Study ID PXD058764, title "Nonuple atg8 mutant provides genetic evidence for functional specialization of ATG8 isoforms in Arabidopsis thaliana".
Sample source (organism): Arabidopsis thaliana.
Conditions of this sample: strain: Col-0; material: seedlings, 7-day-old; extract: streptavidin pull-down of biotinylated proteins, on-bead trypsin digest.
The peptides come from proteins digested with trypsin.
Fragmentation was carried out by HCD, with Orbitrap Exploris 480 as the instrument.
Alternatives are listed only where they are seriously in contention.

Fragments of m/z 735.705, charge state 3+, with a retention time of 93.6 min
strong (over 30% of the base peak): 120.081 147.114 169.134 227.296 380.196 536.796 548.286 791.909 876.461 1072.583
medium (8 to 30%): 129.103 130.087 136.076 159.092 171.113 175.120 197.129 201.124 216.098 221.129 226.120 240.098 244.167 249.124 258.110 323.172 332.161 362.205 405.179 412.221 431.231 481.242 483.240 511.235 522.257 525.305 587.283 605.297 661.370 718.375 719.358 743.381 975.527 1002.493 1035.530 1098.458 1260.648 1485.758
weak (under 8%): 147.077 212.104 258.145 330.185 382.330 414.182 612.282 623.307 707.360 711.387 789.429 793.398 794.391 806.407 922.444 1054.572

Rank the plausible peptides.
- SSTFVTPPQGMPVSQIWSQK [0.99]

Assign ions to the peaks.
y1: 147.114
y3: 362.205
y4: 548.286
y5: 661.370
y6: 789.429
y7: 876.461
y8: 975.527
y9: 1072.583
y9^2: 536.796
y11: 1260.648
y13: 1485.758
y13^2: 743.381
y14^2: 791.909
b5: 522.257
b6: 623.307
b10: 1002.493
y1-18: 129.103
y1-17: 130.087
y2-17: 258.145
y9-18: 1054.572
b3-18: 258.110
b4-18: 405.179
b6-18: 605.297
a2: 147.077
int PV-28: 169.134
int PV: 197.129
int VT: 201.124
int SQ: 216.098
int TF-28: 221.129
int PQ: 226.120
int TF: 249.124
int PPQ: 323.172
int PPQG: 380.196
int PVSQ: 412.221
int PQGM: 414.182
int PPQGM: 511.235
int PVSQI: 525.305
int PVSQIW: 711.387
imm. F: 120.081
imm. W: 159.092

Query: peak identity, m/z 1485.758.
The ion y13 accounts for m/z 1485.758: the last 13 residues (PQGMPVSQIWSQK), charge 1+.